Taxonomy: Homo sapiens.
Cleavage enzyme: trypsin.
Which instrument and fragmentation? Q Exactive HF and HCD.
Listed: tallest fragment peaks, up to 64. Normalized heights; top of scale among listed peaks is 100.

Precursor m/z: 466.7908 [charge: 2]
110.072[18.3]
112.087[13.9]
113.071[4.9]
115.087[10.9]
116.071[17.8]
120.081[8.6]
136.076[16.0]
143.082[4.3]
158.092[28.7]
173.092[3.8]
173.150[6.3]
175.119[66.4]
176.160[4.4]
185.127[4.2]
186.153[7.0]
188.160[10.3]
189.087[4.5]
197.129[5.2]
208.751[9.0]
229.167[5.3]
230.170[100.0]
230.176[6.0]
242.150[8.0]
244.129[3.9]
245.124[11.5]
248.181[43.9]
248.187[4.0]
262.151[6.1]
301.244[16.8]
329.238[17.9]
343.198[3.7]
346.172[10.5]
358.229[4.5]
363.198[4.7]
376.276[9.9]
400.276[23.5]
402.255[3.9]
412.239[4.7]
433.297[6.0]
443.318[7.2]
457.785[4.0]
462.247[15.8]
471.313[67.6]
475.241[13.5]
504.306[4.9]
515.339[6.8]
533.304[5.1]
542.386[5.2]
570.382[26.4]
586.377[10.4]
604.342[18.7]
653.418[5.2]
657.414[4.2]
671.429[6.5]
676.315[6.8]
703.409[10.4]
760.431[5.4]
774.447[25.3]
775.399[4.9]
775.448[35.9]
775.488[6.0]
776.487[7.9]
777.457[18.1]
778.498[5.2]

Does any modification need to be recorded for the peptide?
Yes. On the peptide: a TMT 6/10/11-plex tag on the N-terminus.

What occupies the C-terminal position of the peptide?
R (arginine).

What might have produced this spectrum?
[+229.1629]-VAAVTSR
Match confidence: 0.99

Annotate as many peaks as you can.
{"imm. R-NH3": 112.087, "y_1-NH3": 158.092, "y_1": 175.119, "cleaved tag": 230.170, "AAV internal": 242.150, "y_2-NH3": 245.124, "y_2": 262.151, "a_1": 301.244, "b_1": 329.238, "AAVT internal": 343.198, "y_3-NH3": 346.172, "y_3": 363.198, "b_2": 400.276, "a_3": 443.318, "precursor-H2O²⁺": 457.785, "b_3": 471.313, "y_5": 533.304, "a_4": 542.386, "b_4": 570.382, "y_6": 604.342, "b_5-H2O": 653.418, "b_5": 671.429}

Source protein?
Sortilin-related receptor (SORL1, Q92673), residues 1723 to 1729.

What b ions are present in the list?
b1, b2, b3, b4 and b5.

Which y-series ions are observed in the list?
y1, y2, y3, y5 and y6.

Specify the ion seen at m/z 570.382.
The m/z 570.382 peak is b_4, meaning the first 4 residues (VAAV), charge 1+.